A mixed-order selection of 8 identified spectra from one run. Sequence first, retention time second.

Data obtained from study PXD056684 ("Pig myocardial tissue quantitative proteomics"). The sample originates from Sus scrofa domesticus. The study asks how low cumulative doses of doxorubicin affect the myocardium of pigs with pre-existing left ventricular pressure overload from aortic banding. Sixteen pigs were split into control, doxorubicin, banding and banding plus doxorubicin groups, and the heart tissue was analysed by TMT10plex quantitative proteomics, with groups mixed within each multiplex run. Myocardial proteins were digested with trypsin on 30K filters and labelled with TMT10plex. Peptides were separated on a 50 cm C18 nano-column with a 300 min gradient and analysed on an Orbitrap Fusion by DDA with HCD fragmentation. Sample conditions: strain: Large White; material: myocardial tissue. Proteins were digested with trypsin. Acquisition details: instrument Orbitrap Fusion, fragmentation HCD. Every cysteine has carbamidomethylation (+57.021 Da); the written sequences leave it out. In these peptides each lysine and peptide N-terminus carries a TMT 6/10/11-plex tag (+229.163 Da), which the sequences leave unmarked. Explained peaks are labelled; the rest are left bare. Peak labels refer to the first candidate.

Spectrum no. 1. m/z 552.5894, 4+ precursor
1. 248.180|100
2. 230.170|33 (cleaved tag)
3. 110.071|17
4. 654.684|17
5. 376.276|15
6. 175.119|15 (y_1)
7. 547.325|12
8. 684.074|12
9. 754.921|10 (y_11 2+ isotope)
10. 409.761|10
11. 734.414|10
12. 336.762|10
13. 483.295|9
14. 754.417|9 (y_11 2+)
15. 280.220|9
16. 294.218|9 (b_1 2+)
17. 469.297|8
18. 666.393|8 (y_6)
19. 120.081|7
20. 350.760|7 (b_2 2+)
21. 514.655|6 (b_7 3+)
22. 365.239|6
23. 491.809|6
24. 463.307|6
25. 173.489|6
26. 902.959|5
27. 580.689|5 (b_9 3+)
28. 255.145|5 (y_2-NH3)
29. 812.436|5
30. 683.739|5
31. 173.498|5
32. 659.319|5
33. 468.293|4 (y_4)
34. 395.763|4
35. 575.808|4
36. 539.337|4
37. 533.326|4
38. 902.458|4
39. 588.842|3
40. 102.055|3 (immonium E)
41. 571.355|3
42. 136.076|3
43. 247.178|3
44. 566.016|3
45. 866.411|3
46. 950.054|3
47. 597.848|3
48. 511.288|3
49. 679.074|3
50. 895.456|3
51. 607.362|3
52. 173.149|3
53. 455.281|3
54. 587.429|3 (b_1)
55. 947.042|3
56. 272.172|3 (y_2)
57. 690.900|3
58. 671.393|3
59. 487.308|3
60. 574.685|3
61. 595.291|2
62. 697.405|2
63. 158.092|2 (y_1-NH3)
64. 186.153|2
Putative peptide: KIPEEKEPTPVPR
Reliability: 99%
Other candidates: nothing close
Recorded at 46.1 min

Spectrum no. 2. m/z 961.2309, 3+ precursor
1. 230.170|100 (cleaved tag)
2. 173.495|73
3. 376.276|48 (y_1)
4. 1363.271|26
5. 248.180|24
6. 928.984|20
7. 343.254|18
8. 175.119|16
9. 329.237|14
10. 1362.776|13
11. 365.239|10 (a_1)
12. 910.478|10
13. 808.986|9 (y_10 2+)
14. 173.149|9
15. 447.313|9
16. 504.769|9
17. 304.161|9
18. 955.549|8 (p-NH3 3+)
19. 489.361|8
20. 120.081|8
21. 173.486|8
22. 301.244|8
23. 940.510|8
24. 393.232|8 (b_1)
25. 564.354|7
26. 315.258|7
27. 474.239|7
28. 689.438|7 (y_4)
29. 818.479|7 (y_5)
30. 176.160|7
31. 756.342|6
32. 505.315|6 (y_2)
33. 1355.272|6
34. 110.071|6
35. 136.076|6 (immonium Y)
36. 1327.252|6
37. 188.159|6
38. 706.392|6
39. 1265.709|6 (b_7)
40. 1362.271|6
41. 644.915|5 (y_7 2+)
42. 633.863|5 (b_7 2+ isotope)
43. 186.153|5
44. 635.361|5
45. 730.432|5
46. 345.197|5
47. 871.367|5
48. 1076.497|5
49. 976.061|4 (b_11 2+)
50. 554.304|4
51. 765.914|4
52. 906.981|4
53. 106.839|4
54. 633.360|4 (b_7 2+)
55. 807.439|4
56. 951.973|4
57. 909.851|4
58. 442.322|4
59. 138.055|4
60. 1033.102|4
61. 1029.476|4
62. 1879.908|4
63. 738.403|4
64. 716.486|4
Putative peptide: YSEALKDAQEKLELAEK
Reliability: 99%
Other candidates: nothing close
Recorded at 146.6 min

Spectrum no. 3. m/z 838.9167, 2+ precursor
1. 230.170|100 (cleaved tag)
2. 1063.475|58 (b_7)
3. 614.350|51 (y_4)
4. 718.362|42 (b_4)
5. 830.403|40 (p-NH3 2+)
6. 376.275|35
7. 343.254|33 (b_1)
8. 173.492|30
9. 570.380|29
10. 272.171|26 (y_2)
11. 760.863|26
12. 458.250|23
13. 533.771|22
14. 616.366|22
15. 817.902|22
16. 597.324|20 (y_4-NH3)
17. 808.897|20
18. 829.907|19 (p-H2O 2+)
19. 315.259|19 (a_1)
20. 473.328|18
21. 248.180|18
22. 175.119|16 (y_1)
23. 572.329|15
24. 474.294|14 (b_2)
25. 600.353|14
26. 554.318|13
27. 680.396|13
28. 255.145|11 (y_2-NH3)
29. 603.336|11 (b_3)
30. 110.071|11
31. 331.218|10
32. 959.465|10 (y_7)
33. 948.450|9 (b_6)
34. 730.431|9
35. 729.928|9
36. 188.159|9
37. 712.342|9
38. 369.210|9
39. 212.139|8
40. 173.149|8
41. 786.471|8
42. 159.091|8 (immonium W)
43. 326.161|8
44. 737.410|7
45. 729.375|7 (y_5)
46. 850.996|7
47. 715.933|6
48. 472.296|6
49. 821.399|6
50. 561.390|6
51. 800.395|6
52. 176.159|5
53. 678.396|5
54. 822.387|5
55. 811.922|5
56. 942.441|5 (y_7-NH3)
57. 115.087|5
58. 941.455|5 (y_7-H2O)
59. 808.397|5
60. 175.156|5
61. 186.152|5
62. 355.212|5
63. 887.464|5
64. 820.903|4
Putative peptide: LMEDTEDWRPR
Reliability: 99%
Other candidates: nothing close
Recorded at 80.0 min

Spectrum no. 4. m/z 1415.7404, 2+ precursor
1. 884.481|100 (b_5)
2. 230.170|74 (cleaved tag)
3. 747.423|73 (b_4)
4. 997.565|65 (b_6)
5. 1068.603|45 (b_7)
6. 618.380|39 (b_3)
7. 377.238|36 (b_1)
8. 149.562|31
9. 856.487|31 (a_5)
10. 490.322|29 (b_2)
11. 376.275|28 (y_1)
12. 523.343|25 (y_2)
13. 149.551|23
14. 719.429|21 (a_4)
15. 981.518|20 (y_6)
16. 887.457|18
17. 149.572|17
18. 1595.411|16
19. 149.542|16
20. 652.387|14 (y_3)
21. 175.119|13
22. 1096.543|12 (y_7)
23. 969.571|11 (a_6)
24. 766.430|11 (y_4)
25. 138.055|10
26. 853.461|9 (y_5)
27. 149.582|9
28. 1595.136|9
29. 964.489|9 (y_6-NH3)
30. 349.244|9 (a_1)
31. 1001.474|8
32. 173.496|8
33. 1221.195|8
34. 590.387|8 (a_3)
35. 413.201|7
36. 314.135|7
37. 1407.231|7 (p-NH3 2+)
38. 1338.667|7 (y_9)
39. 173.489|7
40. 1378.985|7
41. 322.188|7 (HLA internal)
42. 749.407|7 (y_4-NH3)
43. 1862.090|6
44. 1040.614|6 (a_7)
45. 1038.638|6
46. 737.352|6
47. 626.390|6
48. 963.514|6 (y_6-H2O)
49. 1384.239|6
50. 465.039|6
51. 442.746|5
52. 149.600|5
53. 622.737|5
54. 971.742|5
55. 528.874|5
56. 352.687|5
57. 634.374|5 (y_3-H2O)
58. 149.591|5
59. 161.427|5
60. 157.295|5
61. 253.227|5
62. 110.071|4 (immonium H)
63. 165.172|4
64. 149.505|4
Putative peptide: FLQEHLAPQAQEIDQSNEFK
Reliability: 99%
Other candidates: nothing close
Recorded at 130.2 min

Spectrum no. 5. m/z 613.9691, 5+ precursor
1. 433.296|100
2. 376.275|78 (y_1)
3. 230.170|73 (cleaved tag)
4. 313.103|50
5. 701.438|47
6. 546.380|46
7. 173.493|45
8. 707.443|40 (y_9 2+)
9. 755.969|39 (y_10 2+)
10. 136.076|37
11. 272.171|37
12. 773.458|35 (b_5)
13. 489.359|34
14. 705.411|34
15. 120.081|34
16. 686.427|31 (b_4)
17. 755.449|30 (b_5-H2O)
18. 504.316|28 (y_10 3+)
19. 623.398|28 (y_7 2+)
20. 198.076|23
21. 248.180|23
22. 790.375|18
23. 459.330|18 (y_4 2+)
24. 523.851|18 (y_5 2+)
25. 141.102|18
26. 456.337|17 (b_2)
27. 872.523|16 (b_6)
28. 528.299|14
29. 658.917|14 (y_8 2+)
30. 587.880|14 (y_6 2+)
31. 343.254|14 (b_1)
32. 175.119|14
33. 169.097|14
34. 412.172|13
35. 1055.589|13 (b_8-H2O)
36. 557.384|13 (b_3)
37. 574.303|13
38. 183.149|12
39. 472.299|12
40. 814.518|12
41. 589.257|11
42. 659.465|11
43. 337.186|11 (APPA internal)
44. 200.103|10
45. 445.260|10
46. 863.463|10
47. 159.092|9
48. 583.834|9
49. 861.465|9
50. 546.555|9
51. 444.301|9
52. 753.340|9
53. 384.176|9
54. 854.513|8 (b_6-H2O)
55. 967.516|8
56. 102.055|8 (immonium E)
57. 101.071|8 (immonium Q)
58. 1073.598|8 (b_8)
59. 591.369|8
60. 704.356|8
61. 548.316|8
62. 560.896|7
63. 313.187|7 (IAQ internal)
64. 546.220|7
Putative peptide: LLTESVNSVIAQAPPAAQEALKK
Reliability: 98%
Other candidates: nothing close
Recorded at 197.0 min

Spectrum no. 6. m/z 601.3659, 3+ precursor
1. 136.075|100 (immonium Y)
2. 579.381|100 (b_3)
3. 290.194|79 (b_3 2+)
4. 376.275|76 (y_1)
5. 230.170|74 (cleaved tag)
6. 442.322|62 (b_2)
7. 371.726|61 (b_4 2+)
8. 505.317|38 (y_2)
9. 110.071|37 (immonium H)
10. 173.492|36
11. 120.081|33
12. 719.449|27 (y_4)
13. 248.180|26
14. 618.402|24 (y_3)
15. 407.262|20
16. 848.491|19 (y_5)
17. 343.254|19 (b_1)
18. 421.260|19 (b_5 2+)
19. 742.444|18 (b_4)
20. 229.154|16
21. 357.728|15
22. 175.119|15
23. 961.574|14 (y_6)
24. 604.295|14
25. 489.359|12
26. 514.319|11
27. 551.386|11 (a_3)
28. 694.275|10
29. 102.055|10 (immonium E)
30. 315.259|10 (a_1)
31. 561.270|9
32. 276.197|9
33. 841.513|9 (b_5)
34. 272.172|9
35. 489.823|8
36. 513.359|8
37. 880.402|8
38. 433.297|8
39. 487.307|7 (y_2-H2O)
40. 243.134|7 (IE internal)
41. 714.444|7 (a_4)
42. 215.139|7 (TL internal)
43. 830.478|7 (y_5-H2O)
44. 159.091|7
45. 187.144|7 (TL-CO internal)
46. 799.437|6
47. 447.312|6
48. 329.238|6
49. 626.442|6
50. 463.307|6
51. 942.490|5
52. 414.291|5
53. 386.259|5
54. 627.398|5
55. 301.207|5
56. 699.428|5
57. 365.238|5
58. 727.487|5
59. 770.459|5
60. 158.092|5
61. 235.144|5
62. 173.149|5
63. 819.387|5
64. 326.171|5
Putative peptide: IVHYVIETLEK
Reliability: 99%
Other candidates: nothing close
Recorded at 182.4 min

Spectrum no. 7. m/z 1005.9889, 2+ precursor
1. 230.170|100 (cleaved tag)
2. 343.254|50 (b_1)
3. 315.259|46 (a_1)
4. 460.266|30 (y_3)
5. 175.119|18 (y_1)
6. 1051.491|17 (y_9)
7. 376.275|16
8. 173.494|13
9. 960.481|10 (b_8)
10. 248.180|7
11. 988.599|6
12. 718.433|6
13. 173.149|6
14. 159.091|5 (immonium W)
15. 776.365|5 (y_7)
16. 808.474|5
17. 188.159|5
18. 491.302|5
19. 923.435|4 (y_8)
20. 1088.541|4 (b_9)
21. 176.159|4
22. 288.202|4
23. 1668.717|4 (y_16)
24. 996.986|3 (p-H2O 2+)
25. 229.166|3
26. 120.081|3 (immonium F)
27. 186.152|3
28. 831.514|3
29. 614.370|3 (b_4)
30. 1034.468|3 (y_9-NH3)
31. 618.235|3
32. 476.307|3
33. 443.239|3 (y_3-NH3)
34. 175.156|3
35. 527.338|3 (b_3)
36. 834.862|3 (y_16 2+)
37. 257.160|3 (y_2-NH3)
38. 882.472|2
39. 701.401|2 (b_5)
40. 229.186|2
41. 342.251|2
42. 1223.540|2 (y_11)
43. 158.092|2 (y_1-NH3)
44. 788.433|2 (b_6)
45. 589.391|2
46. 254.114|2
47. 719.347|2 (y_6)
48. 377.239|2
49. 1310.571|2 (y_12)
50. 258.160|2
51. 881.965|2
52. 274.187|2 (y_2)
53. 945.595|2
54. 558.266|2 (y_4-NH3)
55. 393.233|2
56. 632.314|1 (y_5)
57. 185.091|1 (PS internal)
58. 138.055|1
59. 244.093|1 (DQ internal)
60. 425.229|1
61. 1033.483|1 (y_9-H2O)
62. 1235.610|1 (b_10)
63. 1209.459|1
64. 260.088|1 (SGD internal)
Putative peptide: LPSSSSGDQFGSGDWVR
Reliability: 99%
Other candidates: nothing close
Recorded at 120.0 min

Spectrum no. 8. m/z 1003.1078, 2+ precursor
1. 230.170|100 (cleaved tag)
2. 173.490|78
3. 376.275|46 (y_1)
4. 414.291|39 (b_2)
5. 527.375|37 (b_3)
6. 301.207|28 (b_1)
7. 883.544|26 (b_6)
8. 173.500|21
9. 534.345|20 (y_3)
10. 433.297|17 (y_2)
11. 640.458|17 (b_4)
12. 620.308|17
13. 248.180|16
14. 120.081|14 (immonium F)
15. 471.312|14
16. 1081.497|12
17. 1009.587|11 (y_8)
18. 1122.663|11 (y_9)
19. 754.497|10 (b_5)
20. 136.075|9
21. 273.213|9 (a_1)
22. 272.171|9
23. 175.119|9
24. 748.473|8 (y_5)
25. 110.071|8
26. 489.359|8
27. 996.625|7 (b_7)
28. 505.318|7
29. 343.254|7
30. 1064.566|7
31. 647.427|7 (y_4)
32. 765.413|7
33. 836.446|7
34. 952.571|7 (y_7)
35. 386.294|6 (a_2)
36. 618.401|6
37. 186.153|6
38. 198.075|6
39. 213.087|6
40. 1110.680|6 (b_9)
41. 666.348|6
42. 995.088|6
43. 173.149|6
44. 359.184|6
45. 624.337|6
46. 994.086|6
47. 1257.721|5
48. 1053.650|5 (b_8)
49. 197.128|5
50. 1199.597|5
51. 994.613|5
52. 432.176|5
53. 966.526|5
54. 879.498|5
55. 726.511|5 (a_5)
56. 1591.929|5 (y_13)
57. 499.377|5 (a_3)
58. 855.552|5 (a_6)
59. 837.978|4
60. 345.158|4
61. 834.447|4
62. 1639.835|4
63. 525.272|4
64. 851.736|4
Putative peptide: ALLLNELGGFTITGK
Reliability: 99%
Other candidates: nothing close
Recorded at 247.1 min